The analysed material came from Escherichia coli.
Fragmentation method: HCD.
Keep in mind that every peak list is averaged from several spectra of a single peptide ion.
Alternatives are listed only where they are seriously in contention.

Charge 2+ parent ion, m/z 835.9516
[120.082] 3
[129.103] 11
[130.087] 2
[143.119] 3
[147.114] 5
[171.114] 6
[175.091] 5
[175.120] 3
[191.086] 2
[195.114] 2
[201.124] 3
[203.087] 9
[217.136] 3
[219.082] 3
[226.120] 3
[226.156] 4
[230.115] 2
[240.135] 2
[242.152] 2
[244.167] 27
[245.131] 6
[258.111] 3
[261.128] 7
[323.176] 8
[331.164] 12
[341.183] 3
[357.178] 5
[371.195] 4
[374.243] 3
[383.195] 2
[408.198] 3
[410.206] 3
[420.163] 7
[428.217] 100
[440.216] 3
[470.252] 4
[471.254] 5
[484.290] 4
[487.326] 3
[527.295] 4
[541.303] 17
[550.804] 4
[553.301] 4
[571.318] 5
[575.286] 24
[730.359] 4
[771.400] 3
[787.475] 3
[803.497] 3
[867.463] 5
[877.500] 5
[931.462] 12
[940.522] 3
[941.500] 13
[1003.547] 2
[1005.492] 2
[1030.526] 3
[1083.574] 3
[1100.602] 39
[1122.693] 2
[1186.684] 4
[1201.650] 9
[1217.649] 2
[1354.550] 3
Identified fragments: 147.114 y1 | 374.243 y3 | 487.326 y4 | 787.475 y7 | 1003.547 y9 | 1100.602 y10 | 550.804 y10 2+ | 1201.650 y11 | 171.114 b2 | 242.152 b3 | 357.178 b4 | 571.318 b6 | 129.103 y1-H2O | 130.087 y1-NH3 | 1083.574 y10-NH3 | 553.301 b6-H2O | 143.119 a2 | 258.111 int. AAD | 371.195 int. AADL
Candidate: VAADLTPSETAQLNLK [near certain]
Elemental formula: C72H123N19O26
Monoisotopic mass: 1669.8887 Da
Matched intensity: 25%
Order not shown by the fragments: V1-A2, S8-E9, T10-Q12, N14-L15